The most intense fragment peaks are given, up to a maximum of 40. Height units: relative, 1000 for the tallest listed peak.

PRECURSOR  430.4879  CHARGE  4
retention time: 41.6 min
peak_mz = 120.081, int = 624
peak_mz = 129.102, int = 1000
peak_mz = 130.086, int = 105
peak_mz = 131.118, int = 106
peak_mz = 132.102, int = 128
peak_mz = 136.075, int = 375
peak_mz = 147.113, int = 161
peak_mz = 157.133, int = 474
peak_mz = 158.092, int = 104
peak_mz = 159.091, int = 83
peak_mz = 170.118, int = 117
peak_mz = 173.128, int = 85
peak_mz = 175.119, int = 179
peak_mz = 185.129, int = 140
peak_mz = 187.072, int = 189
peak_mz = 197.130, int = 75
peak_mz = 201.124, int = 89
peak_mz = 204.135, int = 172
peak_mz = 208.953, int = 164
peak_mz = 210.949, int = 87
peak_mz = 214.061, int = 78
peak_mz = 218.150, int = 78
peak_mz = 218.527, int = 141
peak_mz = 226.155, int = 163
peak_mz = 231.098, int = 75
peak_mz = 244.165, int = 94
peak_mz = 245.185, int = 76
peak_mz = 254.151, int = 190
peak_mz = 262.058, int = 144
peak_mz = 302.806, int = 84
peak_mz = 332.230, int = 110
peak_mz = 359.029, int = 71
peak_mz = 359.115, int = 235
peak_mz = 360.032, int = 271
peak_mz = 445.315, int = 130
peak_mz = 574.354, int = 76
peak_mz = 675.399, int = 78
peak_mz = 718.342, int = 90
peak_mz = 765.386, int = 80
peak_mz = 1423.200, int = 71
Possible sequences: {"ALAPKYEEAATELKGK": "90%"}
Molecular formula: C77H127N19O25; Calculated mass: 1717.9251 Da; Error: -1.5 ppm; Bonds covered: 7 of 15; Observed mass: 1717.922 Da; Order not fixed by the main ion series: A1-L2, A3-A10
Labelled peaks:
147.113 → y1
204.135 → y2
332.230 → y3
445.315 → y4
574.354 → y5
675.399 → y6
185.129 → b2
129.102 → y1-H2O
130.086 → y1-NH3
157.133 → a2
718.342 → PKYEEA internal
136.075 → immonium Y

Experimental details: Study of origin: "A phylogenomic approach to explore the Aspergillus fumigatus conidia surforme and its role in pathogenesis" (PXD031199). Sample conditions: material: conidial surface peptides (trypsin shaving); medium: potato dextrose agar. The sample was digested using trypsin. What were the spectra measured on? Q Exactive HF.